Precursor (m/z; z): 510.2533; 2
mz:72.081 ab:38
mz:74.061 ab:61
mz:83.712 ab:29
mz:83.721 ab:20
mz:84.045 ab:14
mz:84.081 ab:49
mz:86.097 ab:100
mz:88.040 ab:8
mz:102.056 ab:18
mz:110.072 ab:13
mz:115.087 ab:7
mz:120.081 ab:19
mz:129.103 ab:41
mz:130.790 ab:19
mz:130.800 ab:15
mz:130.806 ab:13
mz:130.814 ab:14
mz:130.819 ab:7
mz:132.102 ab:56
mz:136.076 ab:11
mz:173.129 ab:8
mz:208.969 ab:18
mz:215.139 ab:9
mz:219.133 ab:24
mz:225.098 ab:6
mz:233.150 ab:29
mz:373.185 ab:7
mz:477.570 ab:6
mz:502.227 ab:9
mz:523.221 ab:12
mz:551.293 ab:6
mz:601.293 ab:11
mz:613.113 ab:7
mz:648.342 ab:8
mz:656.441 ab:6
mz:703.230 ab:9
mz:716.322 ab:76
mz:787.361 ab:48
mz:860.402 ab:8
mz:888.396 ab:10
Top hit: TRDEVDATL
Posterior probability: 0.99
Other candidates: n/a
Monoisotopic mass: 1018.4931 Da; Precursor error: -1.0 ppm; Share of listed intensity explained: 56%; Cleavages seen: 6 of 8; Source protein: Sister chromatid cohesion protein DCC1 (DSCC1, Q9BVC3); Protein's organism: Homo sapiens; Order not shown by the fragments: T1-D3
Annotation:
y1 132.10
y2 233.15
b3 373.19
b4 502.23
b5 601.29
b6 716.32
b7 787.36
y2-18 215.14
a1 74.06
Imm-V 72.08
Imm-E-18 84.05
Imm-L/I 86.10
Imm-D 88.04
Imm-E 102.06

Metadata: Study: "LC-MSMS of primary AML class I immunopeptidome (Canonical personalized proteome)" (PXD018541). Derived from Homo sapiens. Conditions of this sample: material: leukemic blasts; clinical group: acute myeloid leukemia; extract: MHC class I peptides. Protease treatment was omitted before the peptides were measured. MS used: Q Exactive HF.